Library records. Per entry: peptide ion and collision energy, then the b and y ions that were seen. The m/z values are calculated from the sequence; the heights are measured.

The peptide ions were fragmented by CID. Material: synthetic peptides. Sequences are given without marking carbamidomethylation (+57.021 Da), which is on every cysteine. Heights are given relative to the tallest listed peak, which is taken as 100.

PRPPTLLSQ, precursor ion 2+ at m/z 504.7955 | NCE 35
147.076 = 10 = y1;
234.108 = 49 = y2;
254.161 = 58 = b2;
331.703 = 6 = b6^2+;
347.193 = 10 = y3;
351.214 = 4 = b3;
388.245 = 14 = b7^2+;
431.761 = 49 = b8^2+;
448.267 = 3 = b4;
456.269 = 2 = y8^2+;
460.277 = 28 = y4;
549.314 = 7 = b5;
561.324 = 1 = y5;
658.377 = 11 = y6;
662.398 = 29 = b6;
755.430 = 75 = y7;
775.482 = 100 = b7;
862.515 = 31 = b8

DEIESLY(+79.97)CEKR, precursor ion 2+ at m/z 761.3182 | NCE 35
245.077 = 18 = b2;
303.214 = 18 = y2;
358.161 = 11 = b3;
418.162 = 2 = y5^2+;
432.257 = 4 = y3;
474.704 = 3 = y6^2+;
487.203 = 7 = b4;
518.220 = 26 = y7^2+;
574.235 = 18 = b5;
582.741 = 24 = y8^2+;
592.287 = 24 = y4;
639.283 = 54 = y9^2+;
687.320 = 5 = b6;
703.805 = 36 = y10^2+;
835.317 = 77 = y5;
930.349 = 6 = b7;
948.401 = 31 = y6;
1035.433 = 100 = y7;
1090.380 = 1 = b8;
1164.475 = 28 = y8;
1219.422 = 9 = b9;
1277.560 = 5 = y9;
1347.517 = 4 = b10

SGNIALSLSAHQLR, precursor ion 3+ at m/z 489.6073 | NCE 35
145.061 = 1 = b2;
259.104 = 11 = b3;
356.198 = 4 = y6^2+;
372.188 = 16 = b4;
412.741 = 4 = y7^2+;
443.225 = 7 = b5;
456.257 = 17 = y8^2+;
512.799 = 36 = y9^2+;
548.317 = 100 = y10^2+;
553.320 = 2 = y4;
556.309 = 2 = b6;
604.859 = 45 = y11^2+;
661.881 = 34 = y12^2+;
690.391 = 6 = y13^2+